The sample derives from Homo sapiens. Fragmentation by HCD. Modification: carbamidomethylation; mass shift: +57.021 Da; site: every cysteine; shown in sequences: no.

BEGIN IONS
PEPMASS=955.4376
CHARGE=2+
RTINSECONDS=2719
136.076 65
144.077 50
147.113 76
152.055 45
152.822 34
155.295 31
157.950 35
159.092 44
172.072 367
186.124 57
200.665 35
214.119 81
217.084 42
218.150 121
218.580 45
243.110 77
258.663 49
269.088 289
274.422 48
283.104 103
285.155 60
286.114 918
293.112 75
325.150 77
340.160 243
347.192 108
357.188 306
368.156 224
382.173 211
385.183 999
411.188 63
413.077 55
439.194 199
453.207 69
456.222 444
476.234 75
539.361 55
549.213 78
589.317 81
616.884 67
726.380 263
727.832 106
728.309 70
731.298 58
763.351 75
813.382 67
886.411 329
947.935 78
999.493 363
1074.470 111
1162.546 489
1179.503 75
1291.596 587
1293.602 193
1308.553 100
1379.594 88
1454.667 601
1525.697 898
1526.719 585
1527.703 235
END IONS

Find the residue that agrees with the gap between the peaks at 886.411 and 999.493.
The observed gap, 113.082, agrees with the residue mass of leucine or isoleucine (L/I), 113.084.

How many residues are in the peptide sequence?
Number of residues: 15.

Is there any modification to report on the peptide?
Yes, as follows: carbamylation on the N-terminus.

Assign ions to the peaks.
385.183: b(3)
286.114: b(2)
1525.697: y(12)
1454.667: y(11)
1291.596: y(10)
1162.546: y(9)
456.222: b(4)
172.072: b(1)
999.493: y(8)
886.411: y(7)
357.188: a(3)
269.088: b(2)-NH3
726.380: y(6)
368.156: b(3)-NH3
439.194: b(4)-NH3
218.150: y(2)
347.192: y(3)
727.832: y(11)(2+)
214.119: int. NV
589.317: y(5)
147.113: y(1)
763.351: y(12)(2+)
476.234: y(4)
293.112: int. YE
136.076: Imm-Y
285.155: int. NVA
731.298: b(6)-NH3
186.124: int. NV-CO
144.077: a(1)

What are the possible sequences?
[+43.0058]-QNVAYEYLCHLEEAK
Confidence: 99%

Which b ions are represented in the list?
b1, b2, b3 and b4.